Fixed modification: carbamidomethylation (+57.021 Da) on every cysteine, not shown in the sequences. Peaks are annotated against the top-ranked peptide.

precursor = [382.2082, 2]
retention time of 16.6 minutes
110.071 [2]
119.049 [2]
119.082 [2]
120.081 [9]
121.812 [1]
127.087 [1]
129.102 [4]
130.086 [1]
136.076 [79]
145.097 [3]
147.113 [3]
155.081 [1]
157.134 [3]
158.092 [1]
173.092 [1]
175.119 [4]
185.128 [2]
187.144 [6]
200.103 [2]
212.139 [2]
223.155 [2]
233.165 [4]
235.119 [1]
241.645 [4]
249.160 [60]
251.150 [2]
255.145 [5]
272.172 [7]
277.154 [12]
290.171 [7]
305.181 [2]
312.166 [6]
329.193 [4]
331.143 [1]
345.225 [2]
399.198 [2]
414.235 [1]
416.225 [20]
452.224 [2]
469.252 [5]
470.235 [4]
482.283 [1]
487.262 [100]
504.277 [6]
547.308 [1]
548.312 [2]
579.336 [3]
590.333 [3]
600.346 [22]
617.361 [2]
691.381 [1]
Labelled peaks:
internal-GP-28 127.087
Imm-Y 136.076
internal-GP 155.081
internal-LA-28 157.134
y1-17 158.092
y1 175.119
internal-LA 185.128
y4-17^2 200.103
a2 249.160
y2-17 255.145
y2 272.172
b2 277.154
y3-17 312.166
y3 329.193
y4-17 399.198
y4 416.225
y5-18 469.252
y5-17 470.235
y5 487.262
y6 600.346
Peptide call: YLASGPR
Match probability: 0.99
Other possibilities: nothing close
Modified residues: none
Calculated mass: 762.4024 Da
Error: -0.8 ppm
Share of listed intensity explained: 80%
Bond coverage: 6 of 6
Source protein: fumarate hydratase (A0A0F7SL77)
Residues: 335-341

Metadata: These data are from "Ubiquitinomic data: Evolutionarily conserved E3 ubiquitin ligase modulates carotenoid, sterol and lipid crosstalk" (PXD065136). Species sampled: Phaffia rhodozyma. Recorded for this sample: strain: CBS 6938; material: cells; time: 12 h culture; extract: K-ε-GG ubiquitin remnant peptide enrichment. Digested with trypsin. Acquisition details: instrument Q Exactive HF-X, fragmentation HCD.